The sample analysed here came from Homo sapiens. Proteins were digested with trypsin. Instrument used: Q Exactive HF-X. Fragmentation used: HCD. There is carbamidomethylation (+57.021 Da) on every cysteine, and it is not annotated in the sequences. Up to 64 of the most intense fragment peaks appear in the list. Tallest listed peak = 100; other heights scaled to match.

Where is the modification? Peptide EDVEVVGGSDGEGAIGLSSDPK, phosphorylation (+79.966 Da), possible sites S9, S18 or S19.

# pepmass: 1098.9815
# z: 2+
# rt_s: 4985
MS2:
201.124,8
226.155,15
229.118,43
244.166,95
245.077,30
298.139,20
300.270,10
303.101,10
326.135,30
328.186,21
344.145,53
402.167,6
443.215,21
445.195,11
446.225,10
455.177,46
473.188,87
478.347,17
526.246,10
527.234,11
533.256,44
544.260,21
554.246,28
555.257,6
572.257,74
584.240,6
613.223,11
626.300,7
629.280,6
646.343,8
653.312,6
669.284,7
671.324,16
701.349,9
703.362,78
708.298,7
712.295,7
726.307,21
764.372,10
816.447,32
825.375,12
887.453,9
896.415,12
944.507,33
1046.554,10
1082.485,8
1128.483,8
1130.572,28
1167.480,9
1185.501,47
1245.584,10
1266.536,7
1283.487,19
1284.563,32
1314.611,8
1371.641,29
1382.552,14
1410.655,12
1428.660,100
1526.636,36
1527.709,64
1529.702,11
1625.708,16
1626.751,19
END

EDVEVVGGS[+79.9663]DGEGAIGLSSDPK, modified at S9. The signal assigned to y5 at 533.256, y7 at 703.362 and y10 at 944.507 is compatible with S9 and not with S18. S9, not S19, is consistent with y5 at 533.256, y7 at 703.362 and y10 at 944.507.

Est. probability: 0.99
Assignments: int(LS) (201.124), y2-H2O (226.155), int(VE) (229.118), y2 (244.166), b2 (245.077), b3-H2O (326.135), int(VEV) (328.186), b3 (344.145), int(DVEV) (443.215), a4 (445.195), y4 (446.225), b4-H2O (455.177), b4 (473.188), y5 (533.256), a5 (544.260), b5-H2O (554.246), b5 (572.257), y6 (646.343), b6-H2O (653.312), b6 (671.324), y7 (703.362), y15-H2O++ (726.307), y17-H3PO4++ (764.372), y8 (816.447), y10 (944.507), y12 (1130.572), y14-H3PO4 (1314.611), y15-H3PO4 (1371.641), y16-H3PO4 (1428.660), y16 (1526.636), y17 (1625.708)